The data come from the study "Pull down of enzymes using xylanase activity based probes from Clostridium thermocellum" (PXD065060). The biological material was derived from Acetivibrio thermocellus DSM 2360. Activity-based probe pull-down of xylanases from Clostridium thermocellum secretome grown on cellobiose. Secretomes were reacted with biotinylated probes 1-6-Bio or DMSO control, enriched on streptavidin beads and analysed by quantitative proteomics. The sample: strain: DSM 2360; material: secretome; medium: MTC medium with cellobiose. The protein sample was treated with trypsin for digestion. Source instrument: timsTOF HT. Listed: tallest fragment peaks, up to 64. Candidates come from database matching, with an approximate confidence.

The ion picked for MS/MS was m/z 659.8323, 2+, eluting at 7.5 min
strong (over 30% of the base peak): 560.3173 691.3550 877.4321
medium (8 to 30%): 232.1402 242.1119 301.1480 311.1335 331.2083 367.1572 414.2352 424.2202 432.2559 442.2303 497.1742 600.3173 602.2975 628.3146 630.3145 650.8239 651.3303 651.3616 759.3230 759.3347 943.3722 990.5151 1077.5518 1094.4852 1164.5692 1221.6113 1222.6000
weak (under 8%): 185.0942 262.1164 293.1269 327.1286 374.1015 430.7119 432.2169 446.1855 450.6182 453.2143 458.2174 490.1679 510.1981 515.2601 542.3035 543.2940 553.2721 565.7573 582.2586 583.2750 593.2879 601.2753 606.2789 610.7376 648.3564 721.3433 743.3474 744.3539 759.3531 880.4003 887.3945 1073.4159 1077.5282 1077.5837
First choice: PGSSLWMQTVGR
Confidence: almost certain
Modifications: none | Monoisotopic mass: 1317.6500 Da | Precursor error: +0.1 ppm | Share of listed intensity explained: 64% | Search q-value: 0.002 | Source protein: Beta-xylanase (Cthe_1838, A3DGI0) | Protein positions: 372-383 | Precursor neutral mass: 1317.650 Da
Explained peaks:
m/z 232.14: y_2
m/z 242.11: b_3
m/z 311.13: b_4-H2O
m/z 331.21: y_3
m/z 414.24: a_5
m/z 424.22: b_5-H2O
m/z 430.71: y_7-NH3++
m/z 432.26: y_4
m/z 442.23: b_5
m/z 446.19: int. WMQ
m/z 542.30: y_5-H2O
m/z 543.29: y_5-NH3
m/z 560.32: y_5
m/z 600.32: a_6
m/z 602.30: y_11-H2O++
m/z 628.31: b_6
m/z 650.82: p-H2O++
m/z 651.33: p-NH3++
m/z 691.36: y_6
m/z 759.35: b_7
m/z 877.43: y_7
m/z 887.39: b_8
m/z 990.52: y_8
m/z 1077.55: y_9
m/z 1164.57: y_10
m/z 1221.61: y_11